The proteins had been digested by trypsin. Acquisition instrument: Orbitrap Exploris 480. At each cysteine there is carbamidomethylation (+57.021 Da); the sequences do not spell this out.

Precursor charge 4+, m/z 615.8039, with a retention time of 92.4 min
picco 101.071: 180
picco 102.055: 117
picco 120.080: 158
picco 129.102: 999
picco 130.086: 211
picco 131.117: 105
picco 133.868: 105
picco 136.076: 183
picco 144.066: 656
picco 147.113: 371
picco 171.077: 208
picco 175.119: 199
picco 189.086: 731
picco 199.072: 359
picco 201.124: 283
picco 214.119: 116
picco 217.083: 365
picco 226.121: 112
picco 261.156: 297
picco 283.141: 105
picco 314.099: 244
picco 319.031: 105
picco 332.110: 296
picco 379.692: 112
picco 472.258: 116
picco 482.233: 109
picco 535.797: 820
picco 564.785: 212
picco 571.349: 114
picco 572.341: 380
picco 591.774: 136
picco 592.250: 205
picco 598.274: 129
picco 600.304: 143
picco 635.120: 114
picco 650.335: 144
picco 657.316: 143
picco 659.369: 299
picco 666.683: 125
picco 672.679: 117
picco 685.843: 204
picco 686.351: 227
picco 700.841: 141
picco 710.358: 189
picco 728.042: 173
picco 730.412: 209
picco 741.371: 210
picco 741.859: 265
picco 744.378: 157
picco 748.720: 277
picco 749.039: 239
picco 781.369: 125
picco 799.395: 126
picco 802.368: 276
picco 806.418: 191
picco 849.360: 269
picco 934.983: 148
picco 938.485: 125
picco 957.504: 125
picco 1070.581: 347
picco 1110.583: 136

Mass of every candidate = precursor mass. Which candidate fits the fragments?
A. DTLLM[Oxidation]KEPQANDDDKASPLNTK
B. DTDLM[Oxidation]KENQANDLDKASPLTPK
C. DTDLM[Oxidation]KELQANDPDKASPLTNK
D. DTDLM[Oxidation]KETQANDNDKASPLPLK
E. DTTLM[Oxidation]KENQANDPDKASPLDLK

Answer: C (DTDLM[Oxidation]KELQANDPDKASPLTNK). Counting the matched b and y ions gives 6 for A, 9 for B, 17 for C, 9 for D and 3 for E.

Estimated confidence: 0.99
Fragment ions: y(1) (147.113), y(2) (261.156), y(5) (572.341), y(6) (659.369), y(7) (730.412), y(10) (1070.581), y(10)++ (535.797), y(12)++ (650.335), y(13)++ (685.843), y(15)++ (806.418), y(17)++ (934.983), y(18)+++ (672.679), y(19)+++ (710.358), y(20)+++ (748.720), b(2) (217.083), b(3) (332.110), b(7) (849.360), y(1)-H2O (129.102), y(1)-NH3 (130.086), y(14)-NH3++ (741.371), b(2)-H2O (199.072), b(3)-H2O (314.099), a(2) (189.086), immonium Q (101.071), immonium E (102.055), y(13)++ iso1 (686.351)